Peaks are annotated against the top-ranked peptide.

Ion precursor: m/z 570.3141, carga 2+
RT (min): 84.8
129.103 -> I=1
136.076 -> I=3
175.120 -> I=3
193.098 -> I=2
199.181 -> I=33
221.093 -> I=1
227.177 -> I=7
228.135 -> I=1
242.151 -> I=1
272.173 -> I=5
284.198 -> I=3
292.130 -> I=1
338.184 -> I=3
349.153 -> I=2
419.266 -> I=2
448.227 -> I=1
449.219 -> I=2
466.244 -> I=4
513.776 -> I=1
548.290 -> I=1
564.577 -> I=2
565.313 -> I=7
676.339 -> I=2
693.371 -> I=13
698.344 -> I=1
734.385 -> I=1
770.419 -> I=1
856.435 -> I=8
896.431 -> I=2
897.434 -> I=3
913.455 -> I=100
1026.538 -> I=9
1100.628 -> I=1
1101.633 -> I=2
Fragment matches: 175.120 [y1]; 338.184 [y2]; 466.244 [y3]; 565.313 [y4]; 693.371 [y5]; 856.435 [y6]; 913.455 [y7]; 1026.538 [y8]; 513.776 [y8^2]; 227.177 [b2]; 284.198 [b3]; 449.219 [y3-NH3]; 548.290 [y4-NH3]; 676.339 [y5-NH3]; 896.431 [y7-NH3]; 199.181 [a2]; 193.098 [GY-CO internal]; 221.093 [GY internal]; 228.135 [QV internal]; 292.130 [YQ internal]; 349.153 [GYQ internal]; 136.076 [imm Y]
Sequence: IIGYQVQYR (confident)
Modifications: none; Calculated monoisotopic mass: 1138.6135 Da; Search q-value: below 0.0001; Protein: Twitchin (unc-22, Q23551); Position in protein: 5361-5369; Protein's organism: Caenorhabditis elegans; Neutral mass: 1138.614 Da; Stretches of unproven order: none

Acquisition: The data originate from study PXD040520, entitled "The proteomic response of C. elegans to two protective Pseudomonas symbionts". Taxonomy: Caenorhabditis elegans. The study asks how two protective Pseudomonas isolates from the natural C. elegans microbiota change the host proteome. Wild-type worms were raised on peptone-free medium plates with lawns of P. lurida MYb11, P. fluorescens MYb115 or the control E. coli OP50, and were harvested as young adults, with four biological replicates per diet. Experimental condition: material: whole body; genotype: wild type; treatment: Pseudomonas lurida MYb11; time: 12 h post L4 (young adult); medium: peptone-free medium plates. The digesting enzyme was trypsin. Recorded with HCD fragmentation (instrument: Orbitrap Fusion Lumos).